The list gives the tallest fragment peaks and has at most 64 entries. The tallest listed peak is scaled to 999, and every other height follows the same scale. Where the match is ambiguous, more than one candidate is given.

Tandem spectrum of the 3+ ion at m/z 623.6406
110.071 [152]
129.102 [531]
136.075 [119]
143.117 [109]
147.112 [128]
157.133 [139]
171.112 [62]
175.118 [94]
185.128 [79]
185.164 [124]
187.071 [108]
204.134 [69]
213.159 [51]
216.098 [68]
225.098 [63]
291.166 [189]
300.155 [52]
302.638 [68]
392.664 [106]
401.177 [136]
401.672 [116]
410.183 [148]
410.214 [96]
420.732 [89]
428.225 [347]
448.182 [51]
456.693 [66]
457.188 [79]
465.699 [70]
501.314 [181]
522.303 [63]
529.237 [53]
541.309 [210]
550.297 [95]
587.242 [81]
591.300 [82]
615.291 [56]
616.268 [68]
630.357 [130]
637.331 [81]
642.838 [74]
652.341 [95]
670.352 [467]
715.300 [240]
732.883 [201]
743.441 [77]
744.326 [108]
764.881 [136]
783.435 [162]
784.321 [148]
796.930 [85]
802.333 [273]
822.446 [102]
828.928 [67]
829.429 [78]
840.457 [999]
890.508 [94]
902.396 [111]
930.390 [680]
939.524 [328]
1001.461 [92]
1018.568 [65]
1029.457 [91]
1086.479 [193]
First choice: ADERDQSQVGIEIHSGK
Match probability: 99%
PTMs: none
Formula: C76H125N25O30
Calculated monoisotopic mass: 1867.9024 Da
Error: -1.3 ppm
Share of listed intensity explained: 73%
Bonds covered: 13 of 16
Specificity: one end was not made by the enzyme
Explained peaks:
840.457 → y8
930.390 → b8
129.102 → y1-H2O
670.352 → y6
428.225 → y4
939.524 → y9
802.333 → b7
715.300 → b6
541.309 → y5
1086.479 → b10
291.166 → y3
783.435 → y7
110.071 → imm H
784.321 → b7-H2O
401.177 → internal DER
147.112 → y1
401.672 → b7^2
902.396 → a8
143.117 → internal GI-CO
187.071 → b2
392.664 → b7-H2O^2
822.446 → y8-H2O
410.214 → y4-H2O
652.341 → y6-H2O
1001.461 → a9
1029.457 → b9
420.732 → y8^2
587.242 → b5
457.188 → b8-NH3^2
465.699 → b8^2
204.134 → y2
216.098 → internal QS
456.693 → b8-H2O^2
225.098 → internal HS
171.112 → internal GI
529.237 → internal ERDQ
300.155 → internal GIE

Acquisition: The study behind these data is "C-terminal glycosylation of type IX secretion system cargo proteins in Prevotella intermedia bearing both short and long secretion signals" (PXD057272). This sample is of Prevotella intermedia ATCC 25611 = DSM 20706 origin. The sample: strain: ATCC 25611; medium: brain-heart infusion and tryptic soy broth with hemin, vitamin K and cysteine; time: 24 h growth. Enzymatic digestion was performed using trypsin. Acquired on Orbitrap Fusion Lumos.